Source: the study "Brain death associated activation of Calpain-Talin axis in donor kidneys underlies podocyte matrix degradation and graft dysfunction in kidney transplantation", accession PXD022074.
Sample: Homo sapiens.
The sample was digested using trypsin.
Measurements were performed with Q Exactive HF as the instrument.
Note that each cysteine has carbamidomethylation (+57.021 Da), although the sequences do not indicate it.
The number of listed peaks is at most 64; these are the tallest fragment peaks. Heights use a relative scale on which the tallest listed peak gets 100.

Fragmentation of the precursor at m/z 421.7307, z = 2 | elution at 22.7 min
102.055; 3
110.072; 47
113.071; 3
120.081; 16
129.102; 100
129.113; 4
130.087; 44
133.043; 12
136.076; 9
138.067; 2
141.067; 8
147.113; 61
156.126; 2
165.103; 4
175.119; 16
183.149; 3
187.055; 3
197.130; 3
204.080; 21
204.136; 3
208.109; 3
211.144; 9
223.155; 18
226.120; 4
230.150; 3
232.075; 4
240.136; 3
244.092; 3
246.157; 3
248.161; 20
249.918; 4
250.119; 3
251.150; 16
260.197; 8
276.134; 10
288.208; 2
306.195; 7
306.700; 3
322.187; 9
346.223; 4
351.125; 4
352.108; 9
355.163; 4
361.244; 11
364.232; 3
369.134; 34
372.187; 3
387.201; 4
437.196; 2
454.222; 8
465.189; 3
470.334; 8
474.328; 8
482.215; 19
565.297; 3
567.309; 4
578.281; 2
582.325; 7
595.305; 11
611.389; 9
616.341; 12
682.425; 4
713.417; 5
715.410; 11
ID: CAHILTK [almost certain]
PTMs: only the fixed ones | Molecular formula: C36H63N11O10S | Theoretical neutral mass: 841.4480 Da | Mass error: -1.4 ppm | Bond coverage: 6 of 6 | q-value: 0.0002 | From protein: Coatomer subunit gamma-1 (COPG1, Q9Y678) | Organism: Homo sapiens | Neutral mass: 841.447 Da | Stretches of unproven order: none
Fragment assignments: y1-18 (129.102), y1 (147.113), imm. H (110.072), y1-17 (130.087), b3 (369.134), a2 (204.080), y2 (248.161), b4 (482.215), internal-HI-28 (223.155), internal-HI (251.150), a1 (133.043), y3 (361.244), b5 (595.305), y5 (611.389), internal-AHI (322.187), y4 (474.328), a4 (454.222), y5^2+ (306.195), y6 (682.425), b3-18 (351.125), b2 (232.075), a5 (567.309), y2-18 (230.150), internal-HIL (364.232)